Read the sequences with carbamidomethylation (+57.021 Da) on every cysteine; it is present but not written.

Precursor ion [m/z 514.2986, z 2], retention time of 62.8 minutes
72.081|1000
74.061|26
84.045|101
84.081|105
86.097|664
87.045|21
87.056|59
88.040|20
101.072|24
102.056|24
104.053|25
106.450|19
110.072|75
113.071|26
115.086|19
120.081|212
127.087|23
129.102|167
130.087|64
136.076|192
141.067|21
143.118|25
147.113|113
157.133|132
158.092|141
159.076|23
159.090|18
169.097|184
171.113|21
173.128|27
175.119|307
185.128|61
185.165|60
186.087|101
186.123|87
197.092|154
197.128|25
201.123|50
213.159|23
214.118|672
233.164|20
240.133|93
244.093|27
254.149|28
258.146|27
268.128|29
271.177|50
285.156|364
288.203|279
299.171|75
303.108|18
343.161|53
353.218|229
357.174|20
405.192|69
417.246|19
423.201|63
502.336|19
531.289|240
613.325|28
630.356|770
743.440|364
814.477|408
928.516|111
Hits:
  VNAIVNELR (99%)
Monoisotopic mass: 1026.5822 Da; Error: +0.4 ppm; Matched intensity: 75%; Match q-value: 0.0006; Observed mass: 1026.583 Da
What each peak is:
72.081|1000 = Imm-V
74.061|26 = ?
84.045|101 = Imm-E-H2O
84.081|105 = ?
86.097|664 = Imm-L/I
87.045|21 = ?
87.056|59 = Imm-N
88.040|20 = ?
101.072|24 = ?
102.056|24 = Imm-E
104.053|25 = ?
106.450|19 = ?
110.072|75 = ?
113.071|26 = ?
115.086|19 = ?
120.081|212 = ?
127.087|23 = ?
129.102|167 = ?
130.087|64 = ?
136.076|192 = ?
141.067|21 = ?
143.118|25 = ?
147.113|113 = ?
157.133|132 = int AI-CO
158.092|141 = y1-NH3
159.076|23 = ?
159.090|18 = ?
169.097|184 = ?
171.113|21 = ?
173.128|27 = ?
175.119|307 = y1
185.128|61 = int AI
185.165|60 = int IV-CO
186.087|101 = int NA
186.123|87 = a2
197.092|154 = b2-NH3
197.128|25 = ?
201.123|50 = ?
213.159|23 = int IV
214.118|672 = b2
233.164|20 = ?
240.133|93 = ?
244.093|27 = int NE
254.149|28 = ?
258.146|27 = ?
268.128|29 = b3-NH3
271.177|50 = y2-NH3
285.156|364 = b3
288.203|279 = y2
299.171|75 = int NAI
303.108|18 = ?
343.161|53 = int VNE
353.218|229 = ?
357.174|20 = int NEL
405.192|69 = ?
417.246|19 = y3
423.201|63 = ?
502.336|19 = ?
531.289|240 = y4
613.325|28 = y5-NH3
630.356|770 = y5
743.440|364 = y6
814.477|408 = y7
928.516|111 = y8

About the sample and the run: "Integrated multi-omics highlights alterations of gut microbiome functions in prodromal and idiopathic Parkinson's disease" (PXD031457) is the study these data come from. Experimental condition: organism: human gut metagenome; material: feces. Proteolytic enzyme: trypsin. Spectra were acquired on Q Exactive HF.